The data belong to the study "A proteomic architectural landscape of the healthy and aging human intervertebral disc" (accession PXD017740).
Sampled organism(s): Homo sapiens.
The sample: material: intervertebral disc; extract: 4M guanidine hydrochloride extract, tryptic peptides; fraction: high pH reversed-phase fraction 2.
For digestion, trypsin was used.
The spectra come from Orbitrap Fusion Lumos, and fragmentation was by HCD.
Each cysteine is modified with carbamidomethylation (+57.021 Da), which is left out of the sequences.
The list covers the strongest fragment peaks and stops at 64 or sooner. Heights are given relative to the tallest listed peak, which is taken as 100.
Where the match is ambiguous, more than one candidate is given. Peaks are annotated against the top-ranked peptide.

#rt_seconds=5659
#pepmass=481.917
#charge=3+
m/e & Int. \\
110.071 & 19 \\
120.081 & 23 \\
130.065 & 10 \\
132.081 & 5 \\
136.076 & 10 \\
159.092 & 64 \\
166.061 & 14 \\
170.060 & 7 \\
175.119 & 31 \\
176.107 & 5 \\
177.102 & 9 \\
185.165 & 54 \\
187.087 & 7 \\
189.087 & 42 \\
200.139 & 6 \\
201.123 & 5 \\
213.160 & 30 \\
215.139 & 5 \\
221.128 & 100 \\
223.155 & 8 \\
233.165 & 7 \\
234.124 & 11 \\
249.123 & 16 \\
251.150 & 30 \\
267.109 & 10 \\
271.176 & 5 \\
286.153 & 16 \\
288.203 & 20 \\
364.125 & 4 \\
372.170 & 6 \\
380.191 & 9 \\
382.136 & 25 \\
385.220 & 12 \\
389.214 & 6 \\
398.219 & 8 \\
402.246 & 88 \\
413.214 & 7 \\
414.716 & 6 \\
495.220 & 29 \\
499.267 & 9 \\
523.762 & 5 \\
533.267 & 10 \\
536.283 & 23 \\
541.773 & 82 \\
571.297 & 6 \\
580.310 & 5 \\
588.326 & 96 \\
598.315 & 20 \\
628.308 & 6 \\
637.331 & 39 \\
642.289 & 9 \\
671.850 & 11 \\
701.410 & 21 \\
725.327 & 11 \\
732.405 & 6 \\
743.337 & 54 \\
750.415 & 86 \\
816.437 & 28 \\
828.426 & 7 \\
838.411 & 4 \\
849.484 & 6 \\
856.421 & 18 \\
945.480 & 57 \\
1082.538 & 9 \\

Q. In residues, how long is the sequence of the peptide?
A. Number of residues: 11.

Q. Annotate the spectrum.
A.
immonium H	110.071
immonium F	120.081
immonium W	159.092
y1	175.119
a2	221.128
int(IH-CO)	223.155
b2	249.123
int(IH)	251.150
int(HE)	267.109
y2-NH3	271.176
y4-NH3^2	286.153
y2	288.203
int(HED-H2O)	364.125
b6^2	372.170
int(IHE)	380.191
int(HED)	382.136
y3-NH3	385.220
int(FIH)	398.219
y3	402.246
int(IHED)	495.220
b4	499.267
y8^2	541.773
y4-NH3	571.297
y4	588.326
y9^2	598.315
b5	628.308
y10^2	671.850
y5	701.410
b6-H2O	725.327
b6	743.337
y6	816.437
a7	828.426
b7-H2O	838.411
b7	856.421
y7	945.480
y8	1082.538

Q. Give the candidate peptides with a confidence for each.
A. TFIHEDIWNIR
Probability correct: 0.99

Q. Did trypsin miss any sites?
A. None were missed.